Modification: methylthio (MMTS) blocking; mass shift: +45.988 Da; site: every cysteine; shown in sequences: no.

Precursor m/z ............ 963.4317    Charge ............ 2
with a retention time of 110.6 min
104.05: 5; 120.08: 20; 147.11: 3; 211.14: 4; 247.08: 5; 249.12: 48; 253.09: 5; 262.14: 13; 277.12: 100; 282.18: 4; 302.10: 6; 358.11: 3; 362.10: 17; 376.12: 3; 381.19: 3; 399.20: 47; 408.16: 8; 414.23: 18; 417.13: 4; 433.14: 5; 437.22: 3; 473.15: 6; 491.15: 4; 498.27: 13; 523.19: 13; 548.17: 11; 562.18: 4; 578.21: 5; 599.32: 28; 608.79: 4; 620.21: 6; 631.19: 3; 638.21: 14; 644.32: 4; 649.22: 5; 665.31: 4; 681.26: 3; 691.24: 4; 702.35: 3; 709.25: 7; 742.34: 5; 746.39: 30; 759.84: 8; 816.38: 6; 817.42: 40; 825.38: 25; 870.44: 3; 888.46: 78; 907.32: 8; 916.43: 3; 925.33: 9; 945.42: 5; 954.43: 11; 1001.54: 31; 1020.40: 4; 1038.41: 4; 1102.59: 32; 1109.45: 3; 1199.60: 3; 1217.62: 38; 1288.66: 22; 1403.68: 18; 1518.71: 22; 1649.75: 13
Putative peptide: FEMDDADTIAAFTVHDK
Chance of being right: 99%
PTMs: none; Chemical formula: C84H124N20O30S; Theoretical neutral mass: 1924.8513 Da; Precursor mass error: -1.3 ppm; Explained intensity: 88%; Measured neutral mass: 1924.849 Da
What each peak is: immonium M = 104.05, immonium F = 120.08, y1 = 147.11, int(MD) = 247.08, a2 = 249.12, int(HD) = 253.09, y2 = 262.14, b2 = 277.12, int(EMD-H2O) = 358.11, int(MDD) = 362.10, int(EMD) = 376.12, y3-H2O = 381.19, y3 = 399.20, b3 = 408.16, int(MDDA) = 433.14, int(EMDD) = 491.15, y4 = 498.27, b4 = 523.19, y5 = 599.32, b5-H2O = 620.21, b5 = 638.21, a6 = 681.26, b6-H2O = 691.24, b6 = 709.25, y6 = 746.39, y15-H2O²⁺ = 816.38, y7 = 817.42, y15²⁺ = 825.38, y8-H2O = 870.44, y8 = 888.46, b8-H2O = 907.32, b8 = 925.33, parent-H2O²⁺ = 954.43, y9 = 1001.54, b9-H2O = 1020.40, b9 = 1038.41, y10 = 1102.59, b10 = 1109.45, y11-H2O = 1199.60, y11 = 1217.62, y12 = 1288.66, y13 = 1403.68, y14 = 1518.71, y15 = 1649.75

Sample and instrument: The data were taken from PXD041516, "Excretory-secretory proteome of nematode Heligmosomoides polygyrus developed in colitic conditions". The sample derives from Heligmosomoides polygyrus bakeri. Sample conditions: material: excretory-secretory products; time: L4 stage (6 days post infection). The digesting enzyme was trypsin. Analysis was carried out on LTQ Orbitrap Elite.